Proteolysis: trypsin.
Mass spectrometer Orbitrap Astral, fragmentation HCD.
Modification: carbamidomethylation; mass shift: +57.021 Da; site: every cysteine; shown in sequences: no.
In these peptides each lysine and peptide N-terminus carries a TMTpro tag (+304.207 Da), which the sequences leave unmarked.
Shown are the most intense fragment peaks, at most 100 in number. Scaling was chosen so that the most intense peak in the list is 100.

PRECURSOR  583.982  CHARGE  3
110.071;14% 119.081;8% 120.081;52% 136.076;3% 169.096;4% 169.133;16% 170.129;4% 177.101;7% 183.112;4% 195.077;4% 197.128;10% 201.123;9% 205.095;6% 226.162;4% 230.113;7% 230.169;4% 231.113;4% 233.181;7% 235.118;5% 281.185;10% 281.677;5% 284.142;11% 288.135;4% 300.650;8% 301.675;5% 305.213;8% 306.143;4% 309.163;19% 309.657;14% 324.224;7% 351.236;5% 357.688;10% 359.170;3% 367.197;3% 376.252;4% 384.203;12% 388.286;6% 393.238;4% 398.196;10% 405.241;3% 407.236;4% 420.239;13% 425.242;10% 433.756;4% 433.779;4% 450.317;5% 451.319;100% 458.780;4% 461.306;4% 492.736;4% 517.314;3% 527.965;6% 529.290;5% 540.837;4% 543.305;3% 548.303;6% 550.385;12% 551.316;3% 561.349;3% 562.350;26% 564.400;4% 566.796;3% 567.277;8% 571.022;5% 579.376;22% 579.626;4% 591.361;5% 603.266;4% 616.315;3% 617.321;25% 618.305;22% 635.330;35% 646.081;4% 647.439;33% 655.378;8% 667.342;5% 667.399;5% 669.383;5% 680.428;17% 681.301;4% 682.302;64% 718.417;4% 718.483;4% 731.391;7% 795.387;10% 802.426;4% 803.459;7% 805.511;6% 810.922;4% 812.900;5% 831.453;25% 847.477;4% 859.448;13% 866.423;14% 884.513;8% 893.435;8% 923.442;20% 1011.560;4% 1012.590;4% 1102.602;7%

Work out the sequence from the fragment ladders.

The uncharged mass of the precursor at m/z 583.982 (3+) is 1748.924 Da.

y ions read from the C-terminal end; the starting point is water plus a proton (19.018):
y1 451.319: +432.301 = K(+304.21)
y2 579.376: +128.057 = Q
y3 680.428: +101.052 = T
y5 884.513: +204.085 = maybe F + G; order not shown
Beyond the last y ion, up to the whole peptide (MH+): 865.42 = an open gap

b series read N-terminus first; origin at a proton (1.007):
b1 420.239: +419.232 = D with the terminal +304.21
b2 567.277: +147.038 = M(+15.99)
b3 682.302: +115.025 = D
b4 795.387: +113.085 = L/I
b5 866.423: +71.036 = A
b6 923.442: +57.019 = G

b 923.442 plus y 680.428 differs from the neutral mass plus two protons by 147.07 = F

Peptide matched to the spectrum: DM(ox)DIAGFTQK, computed mass 1748.926 Da. The ladders do not distinguish L from I.

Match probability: 99%
Assigned peaks: 120.081 [imm F], 226.162 [y1(2+)], 281.677 [y2-17(2+)], 288.135 [internal-GFT-18], 305.213 [intact tag], 306.143 [internal-GFT], 405.241 [y4-18(2+)], 420.239 [b1], 433.756 [y5-18(2+)], 451.319 [y1], 562.350 [y2-17], 567.277 [b2], 579.376 [y2], 618.305 [b3-64], 680.428 [y3], 682.302 [b3], 731.391 [b4-64], 795.387 [b4], 802.426 [b5-64], 859.448 [b6-64], 866.423 [b5], 884.513 [y5], 923.442 [b6]
Likely also present: NESPVISAPVK, charge 3, m/z 583.68; its peaks: 548.303 [b2], 550.385 [y2], 635.330 [b3], 647.439 [y3], 805.511 [y5], 831.453 [b5], 1102.602 [b8]